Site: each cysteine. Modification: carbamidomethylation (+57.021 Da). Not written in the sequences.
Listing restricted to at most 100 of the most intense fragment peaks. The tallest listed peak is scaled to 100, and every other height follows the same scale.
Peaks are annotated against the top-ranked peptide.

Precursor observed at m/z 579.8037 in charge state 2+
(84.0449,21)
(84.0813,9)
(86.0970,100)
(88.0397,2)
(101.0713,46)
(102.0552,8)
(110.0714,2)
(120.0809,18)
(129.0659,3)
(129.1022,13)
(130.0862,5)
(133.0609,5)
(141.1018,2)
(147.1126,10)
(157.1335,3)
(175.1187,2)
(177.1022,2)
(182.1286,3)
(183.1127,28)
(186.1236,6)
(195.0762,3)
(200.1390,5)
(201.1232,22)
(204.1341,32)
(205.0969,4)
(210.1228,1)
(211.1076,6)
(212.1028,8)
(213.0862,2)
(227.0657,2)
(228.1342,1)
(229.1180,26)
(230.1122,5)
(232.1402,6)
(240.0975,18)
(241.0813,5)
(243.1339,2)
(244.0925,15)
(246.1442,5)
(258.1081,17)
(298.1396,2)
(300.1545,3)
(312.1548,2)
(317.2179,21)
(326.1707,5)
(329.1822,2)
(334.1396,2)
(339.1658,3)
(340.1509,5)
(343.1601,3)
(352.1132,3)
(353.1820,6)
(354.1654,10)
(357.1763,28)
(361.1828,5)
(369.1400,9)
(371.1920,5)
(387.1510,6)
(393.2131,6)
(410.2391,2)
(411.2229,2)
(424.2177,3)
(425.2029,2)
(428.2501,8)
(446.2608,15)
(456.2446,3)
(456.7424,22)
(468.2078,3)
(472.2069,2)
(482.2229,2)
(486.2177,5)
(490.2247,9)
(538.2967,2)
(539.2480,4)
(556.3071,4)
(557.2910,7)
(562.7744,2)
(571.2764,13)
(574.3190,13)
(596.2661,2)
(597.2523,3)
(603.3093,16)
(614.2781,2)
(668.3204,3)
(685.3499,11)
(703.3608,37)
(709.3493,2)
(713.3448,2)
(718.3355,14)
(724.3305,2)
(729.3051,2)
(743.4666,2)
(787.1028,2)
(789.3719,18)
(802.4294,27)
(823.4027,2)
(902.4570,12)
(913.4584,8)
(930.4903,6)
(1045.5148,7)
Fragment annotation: 84.0449 [immonium E-H2O]; 84.0813 [immonium K-NH3]; 86.0970 [immonium L/I]; 88.0397 [immonium D]; 101.0713 [immonium Q]; 102.0552 [a1]; 129.1022 [y1-H2O]; 130.0862 [y1-NH3]; 147.1126 [y1]; 186.1236 [y2-H2O]; 204.1341 [y2]; 243.1339 [b2]; 300.1545 [int EIG]; 317.2179 [y3]; 329.1822 [a3]; 339.1658 [b3-H2O]; 340.1509 [b3-NH3]; 343.1601 [int NLD]; 357.1763 [b3]; 428.2501 [y4-H2O]; 446.2608 [y4]; 456.2446 [int LNLD]; 486.2177 [int LDQE]; 556.3071 [y5-H2O]; 557.2910 [y5-NH3]; 574.3190 [y5]; 685.3499 [a6]; 713.3448 [b6]; 802.4294 [y7]
What it could be:
1. ELNLDQEIGK - 0.75
Probably co-isolated: QEIADIEEGR (2+), giving 175.1187 [y1]; 232.1402 [y2]; 258.1081 [b2]; 361.1828 [y3]; 371.1920 [b3]; 490.2247 [y4]; 603.3093 [y5]; 718.3355 [y6]; 789.3719 [y7]; 902.4570 [y8]

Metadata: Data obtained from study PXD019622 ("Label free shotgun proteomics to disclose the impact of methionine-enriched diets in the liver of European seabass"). Sample species: Dicentrarchus labrax. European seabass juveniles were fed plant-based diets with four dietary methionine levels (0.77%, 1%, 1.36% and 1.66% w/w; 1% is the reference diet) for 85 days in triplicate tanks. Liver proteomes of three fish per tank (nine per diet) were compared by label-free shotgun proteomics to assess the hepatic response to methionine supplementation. Liver protein extracted in urea/thiourea/CHAPS, 2-D cleanup, SP3 preparation, Trypsin/LysC digestion; nanoLC on 50 cm C18 EASY-Spray column coupled to Q Exactive, positive DDA top-10 HCD; TOP3 precursor-intensity label-free quantification. Recorded for this sample: material: liver; time: 85 days of feeding. The digesting enzyme was trypsin. Note that the instrument was Q Exactive.